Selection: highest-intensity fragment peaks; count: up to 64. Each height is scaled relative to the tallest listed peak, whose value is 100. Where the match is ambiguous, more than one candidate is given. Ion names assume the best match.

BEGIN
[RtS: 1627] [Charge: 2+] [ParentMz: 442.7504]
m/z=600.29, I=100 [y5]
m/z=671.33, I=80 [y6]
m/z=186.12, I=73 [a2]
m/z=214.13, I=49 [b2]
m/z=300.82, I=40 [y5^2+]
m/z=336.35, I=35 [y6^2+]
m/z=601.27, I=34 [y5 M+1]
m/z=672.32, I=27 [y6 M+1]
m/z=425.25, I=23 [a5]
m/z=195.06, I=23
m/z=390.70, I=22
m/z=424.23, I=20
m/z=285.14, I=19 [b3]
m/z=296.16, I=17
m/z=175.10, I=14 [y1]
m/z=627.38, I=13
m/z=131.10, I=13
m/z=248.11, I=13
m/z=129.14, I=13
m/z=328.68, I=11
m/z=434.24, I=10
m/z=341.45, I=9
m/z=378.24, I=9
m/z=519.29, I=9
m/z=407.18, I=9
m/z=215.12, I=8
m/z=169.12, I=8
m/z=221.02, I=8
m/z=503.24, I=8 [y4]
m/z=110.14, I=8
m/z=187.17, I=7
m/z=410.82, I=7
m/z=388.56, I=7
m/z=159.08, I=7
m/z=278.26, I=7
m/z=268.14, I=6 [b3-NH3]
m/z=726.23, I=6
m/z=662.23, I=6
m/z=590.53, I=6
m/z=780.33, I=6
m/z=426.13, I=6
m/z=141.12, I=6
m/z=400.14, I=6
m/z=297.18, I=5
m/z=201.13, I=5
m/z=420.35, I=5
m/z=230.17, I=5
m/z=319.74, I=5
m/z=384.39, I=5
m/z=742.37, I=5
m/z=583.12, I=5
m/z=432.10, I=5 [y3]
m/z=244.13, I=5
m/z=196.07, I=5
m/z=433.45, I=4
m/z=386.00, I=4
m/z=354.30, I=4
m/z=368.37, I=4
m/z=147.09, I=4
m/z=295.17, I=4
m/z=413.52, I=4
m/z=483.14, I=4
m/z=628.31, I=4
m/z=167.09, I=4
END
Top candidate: NVAPAKER
P(correct): 99%
Lower-ranked matches: none
Elemental formula: C37H65N13O12
Precursor mass error: -1.5 ppm
Precursor neutral mass: 883.486 Da

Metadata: The sample was sourced from Mus musculus. The sample: material: foetal testis; time: embryonic day 16.5; genotype: Spocd1 HA-tagged (Spocd1HA/+); treatment: benzonase; extract: anti-HA immunoprecipitation. The peptides come from proteins digested with trypsin. Measured on Orbitrap Fusion Lumos (HCD). Fragment tolerance: 0.5 m/z.